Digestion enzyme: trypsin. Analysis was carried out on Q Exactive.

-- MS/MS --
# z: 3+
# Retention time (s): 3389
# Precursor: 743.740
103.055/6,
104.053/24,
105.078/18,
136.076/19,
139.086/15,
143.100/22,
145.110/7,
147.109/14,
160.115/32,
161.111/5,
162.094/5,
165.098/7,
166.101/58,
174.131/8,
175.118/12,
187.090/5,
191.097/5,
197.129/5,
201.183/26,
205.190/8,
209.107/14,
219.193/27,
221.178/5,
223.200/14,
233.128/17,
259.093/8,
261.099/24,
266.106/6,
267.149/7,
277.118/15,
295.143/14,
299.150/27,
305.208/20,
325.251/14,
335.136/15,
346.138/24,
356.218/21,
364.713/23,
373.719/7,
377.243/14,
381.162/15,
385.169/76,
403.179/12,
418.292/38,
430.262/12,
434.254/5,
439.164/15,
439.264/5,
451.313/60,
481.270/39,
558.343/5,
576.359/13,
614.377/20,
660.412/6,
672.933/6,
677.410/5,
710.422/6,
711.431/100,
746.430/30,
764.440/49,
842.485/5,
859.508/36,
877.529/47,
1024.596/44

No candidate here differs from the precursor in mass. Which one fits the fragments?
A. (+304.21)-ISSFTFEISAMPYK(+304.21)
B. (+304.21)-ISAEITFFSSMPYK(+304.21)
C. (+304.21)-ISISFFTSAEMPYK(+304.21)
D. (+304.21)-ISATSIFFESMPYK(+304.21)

Option D.

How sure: very high, 99%
Marked peaks:
- imm. M, 104.053
- imm. Y, 136.076
- int. FF-CO, 267.149
- int. FE, 277.118
- int. FF, 295.143
- tag ion, 305.208
- y3++, 356.218
- b1, 418.292
- y1, 451.313
- b3-H2O, 558.343
- b3, 576.359
- y2, 614.377
- b4, 677.410
- y3, 711.431
- b5-H2O, 746.430
- b5, 764.440
- y4, 842.485
- b6-H2O, 859.508
- b6, 877.529
- b7, 1024.596